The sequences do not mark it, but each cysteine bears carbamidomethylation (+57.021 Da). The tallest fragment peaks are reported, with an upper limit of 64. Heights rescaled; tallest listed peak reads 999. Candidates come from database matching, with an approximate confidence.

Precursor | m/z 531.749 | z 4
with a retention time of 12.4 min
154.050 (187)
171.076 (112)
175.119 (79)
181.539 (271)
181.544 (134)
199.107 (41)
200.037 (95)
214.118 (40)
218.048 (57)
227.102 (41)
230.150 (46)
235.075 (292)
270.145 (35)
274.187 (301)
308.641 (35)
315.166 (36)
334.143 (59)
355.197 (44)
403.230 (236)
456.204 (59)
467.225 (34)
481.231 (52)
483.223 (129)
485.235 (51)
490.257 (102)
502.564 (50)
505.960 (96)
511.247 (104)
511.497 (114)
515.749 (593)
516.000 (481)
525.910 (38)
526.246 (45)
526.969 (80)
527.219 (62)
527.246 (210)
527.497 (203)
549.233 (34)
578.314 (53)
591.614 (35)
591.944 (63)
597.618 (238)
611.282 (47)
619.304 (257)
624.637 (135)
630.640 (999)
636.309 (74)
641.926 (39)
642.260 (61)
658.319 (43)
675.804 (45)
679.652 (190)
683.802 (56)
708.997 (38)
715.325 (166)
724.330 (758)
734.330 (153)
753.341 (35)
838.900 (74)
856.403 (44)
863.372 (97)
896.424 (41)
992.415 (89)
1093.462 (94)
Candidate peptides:
#1 SM[Oxidation]VNTKPEKTEEDSEEVR [99%]
PTMs: oxidation on M2; Molecular formula: C85H142N24O37S; Intensity explained: 74%; Cleavages seen: 16 of 17; Organism: Homo sapiens
Explained peaks: 171.08 (b2-CH4SO); 175.12 (y1); 199.11 (int(PE-CO)); 214.12 (int(VN)); 227.10 (int(PE)); 230.15 (int(TK)); 235.08 (b2); 270.15 (b3-CH4SO); 274.19 (y2); 315.17 (int(VNT)); 334.14 (b3); 355.20 (int(KPE)); 403.23 (y3); 483.22 (y12(3+)); 485.24 (b5-CH4SO); 502.56 (b13(3+)); 515.75 (precursor-CH4SO(4+)); 516.00 (precursor-CH4SO(4+) isotope); 527.25 (precursor-H2O(4+)); 527.50 (precursor-NH3(4+)); 549.23 (b5); 597.62 (y15(3+)); 611.28 (y10(2+)); 619.30 (y5); 630.64 (y16(3+)); 675.80 (y11(2+)); 679.65 (y17(3+)); 715.33 (y12-H2O(2+)); 724.33 (y12(2+)); 734.33 (y6); 753.34 (b13(2+)); 838.90 (y14(2+)); 863.37 (y7); 992.42 (y8); 1093.46 (y9)

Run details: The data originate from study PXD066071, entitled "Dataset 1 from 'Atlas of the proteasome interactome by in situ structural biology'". Sampled organism(s): Homo sapiens. Sample conditions: treatment: in situ SDA crosslinking with UV; fraction: SEC fraction 9. Proteins were digested with trypsin. These spectra were measured on Orbitrap Eclipse.